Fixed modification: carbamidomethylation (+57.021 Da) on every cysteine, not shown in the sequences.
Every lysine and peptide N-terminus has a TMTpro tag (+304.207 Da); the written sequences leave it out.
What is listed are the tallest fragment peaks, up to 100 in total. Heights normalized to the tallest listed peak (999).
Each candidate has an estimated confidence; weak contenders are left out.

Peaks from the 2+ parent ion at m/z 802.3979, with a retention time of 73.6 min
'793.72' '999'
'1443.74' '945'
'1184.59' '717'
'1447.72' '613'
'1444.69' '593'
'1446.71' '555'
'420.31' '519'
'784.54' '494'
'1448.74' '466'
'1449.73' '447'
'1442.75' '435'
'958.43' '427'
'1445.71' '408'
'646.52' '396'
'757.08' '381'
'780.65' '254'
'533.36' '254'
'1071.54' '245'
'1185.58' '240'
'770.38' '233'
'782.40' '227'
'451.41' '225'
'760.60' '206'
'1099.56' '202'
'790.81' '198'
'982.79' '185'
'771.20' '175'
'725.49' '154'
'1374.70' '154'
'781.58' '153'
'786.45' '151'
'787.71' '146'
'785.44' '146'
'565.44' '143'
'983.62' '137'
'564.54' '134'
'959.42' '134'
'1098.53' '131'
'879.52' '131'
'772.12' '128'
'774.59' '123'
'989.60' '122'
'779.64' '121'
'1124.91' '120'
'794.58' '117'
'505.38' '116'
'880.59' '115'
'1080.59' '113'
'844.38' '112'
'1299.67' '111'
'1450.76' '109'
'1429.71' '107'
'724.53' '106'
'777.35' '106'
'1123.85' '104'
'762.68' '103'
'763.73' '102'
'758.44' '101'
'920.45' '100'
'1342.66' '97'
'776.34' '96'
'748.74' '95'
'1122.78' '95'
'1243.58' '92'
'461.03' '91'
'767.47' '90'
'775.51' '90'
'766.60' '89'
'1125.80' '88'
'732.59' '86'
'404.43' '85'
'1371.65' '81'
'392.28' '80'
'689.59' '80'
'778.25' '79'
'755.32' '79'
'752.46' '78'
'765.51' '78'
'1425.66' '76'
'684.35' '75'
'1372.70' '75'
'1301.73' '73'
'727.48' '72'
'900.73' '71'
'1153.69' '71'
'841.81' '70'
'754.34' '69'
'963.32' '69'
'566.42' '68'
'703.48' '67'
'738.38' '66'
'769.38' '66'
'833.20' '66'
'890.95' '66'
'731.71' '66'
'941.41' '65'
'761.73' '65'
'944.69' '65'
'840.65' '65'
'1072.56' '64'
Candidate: DLINCCYVSR
Reliability: 0.99
Close rivals: n/a
Chemical formula: C61[13C]7H111N17[15N]2O21S2
Precursor error: -0.4 ppm
Matched intensity: 29%
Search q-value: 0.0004
Precursor neutral mass: 1602.781 Da
Order not shown by the fragments: none
Identified fragments:
a1	392.28
b1	420.31
a2	505.38
b2	533.36
b3	646.52
y5	684.35
a4	732.59
b4	760.60
b4 isotope	761.73
precursor-H2O++	793.72
y6	844.38
b5	920.45
y7-NH3	941.41
y7	958.43
y7 isotope	959.42
y8	1071.54
y8 isotope	1072.56
b6	1080.59
y9	1184.59
y9 isotope	1185.58
b7	1243.58
b8	1342.66
b9	1429.71

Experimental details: The sample was obtained from Rattus norvegicus. Recorded for this sample: material: neurointermediate lobe of pituitary; strain: Sprague Dawley; fraction: 10. Digestion was done with trypsin. The peptide ions were fragmented by CID; the mass spectrometer was Orbitrap Fusion Lumos. Fragments were measured at unit resolution, so match them within 0.5 m/z.